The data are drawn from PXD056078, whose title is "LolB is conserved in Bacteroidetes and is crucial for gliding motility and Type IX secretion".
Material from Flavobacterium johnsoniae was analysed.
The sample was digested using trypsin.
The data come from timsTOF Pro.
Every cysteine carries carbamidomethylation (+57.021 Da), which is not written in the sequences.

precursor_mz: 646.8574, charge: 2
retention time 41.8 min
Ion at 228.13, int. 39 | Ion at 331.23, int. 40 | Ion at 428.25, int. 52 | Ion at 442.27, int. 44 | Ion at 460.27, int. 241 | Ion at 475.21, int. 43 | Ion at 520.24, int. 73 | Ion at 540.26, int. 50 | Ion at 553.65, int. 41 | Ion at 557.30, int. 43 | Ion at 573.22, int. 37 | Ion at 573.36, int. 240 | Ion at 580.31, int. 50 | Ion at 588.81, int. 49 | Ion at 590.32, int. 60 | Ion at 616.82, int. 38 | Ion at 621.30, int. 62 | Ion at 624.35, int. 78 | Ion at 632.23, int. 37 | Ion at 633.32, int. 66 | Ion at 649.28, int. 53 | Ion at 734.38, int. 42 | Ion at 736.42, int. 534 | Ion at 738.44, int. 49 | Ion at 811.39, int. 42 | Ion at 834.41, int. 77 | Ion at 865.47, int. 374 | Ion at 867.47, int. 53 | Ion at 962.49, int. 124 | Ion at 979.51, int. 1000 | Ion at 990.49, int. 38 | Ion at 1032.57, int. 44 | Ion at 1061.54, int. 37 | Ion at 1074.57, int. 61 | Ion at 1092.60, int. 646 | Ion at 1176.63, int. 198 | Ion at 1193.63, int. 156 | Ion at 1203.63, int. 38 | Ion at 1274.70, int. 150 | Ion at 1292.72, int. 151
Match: VTLNEYLEIAK, 99%
Modified residues: none | Formula: C59H97N13O19 | Monoisotopic mass: 1291.7024 Da | Mass error: -1.6 ppm | Bond coverage: 8 of 10
What each peak is:
Ion at 228.13, int. 39 "LN internal" | Ion at 331.23, int. 40 "y3" | Ion at 428.25, int. 52 "b4" | Ion at 442.27, int. 44 "y4-18" | Ion at 460.27, int. 241 "y4" | Ion at 475.21, int. 43 "n/a" | Ion at 520.24, int. 73 "LNEY internal" | Ion at 540.26, int. 50 "b5-17" | Ion at 553.65, int. 41 "n/a" | Ion at 557.30, int. 43 "b5" | Ion at 573.22, int. 37 "n/a" | Ion at 573.36, int. 240 "y5" | Ion at 580.31, int. 50 "n/a" | Ion at 588.81, int. 49 "y10-17(2+)" | Ion at 590.32, int. 60 "n/a" | Ion at 616.82, int. 38 "n/a" | Ion at 621.30, int. 62 "n/a" | Ion at 624.35, int. 78 "n/a" | Ion at 632.23, int. 37 "n/a" | Ion at 633.32, int. 66 "n/a" | Ion at 649.28, int. 53 "n/a" | Ion at 734.38, int. 42 "n/a" | Ion at 736.42, int. 534 "y6" | Ion at 738.44, int. 49 "n/a" | Ion at 811.39, int. 42 "n/a" | Ion at 834.41, int. 77 "n/a" | Ion at 865.47, int. 374 "y7" | Ion at 867.47, int. 53 "n/a" | Ion at 962.49, int. 124 "b8" | Ion at 979.51, int. 1000 "y8" | Ion at 990.49, int. 38 "n/a" | Ion at 1032.57, int. 44 "n/a" | Ion at 1061.54, int. 37 "n/a" | Ion at 1074.57, int. 61 "y9-18" | Ion at 1092.60, int. 646 "y9" | Ion at 1176.63, int. 198 "y10-17" | Ion at 1193.63, int. 156 "y10" | Ion at 1203.63, int. 38 "n/a" | Ion at 1274.70, int. 150 "n/a" | Ion at 1292.72, int. 151 "p"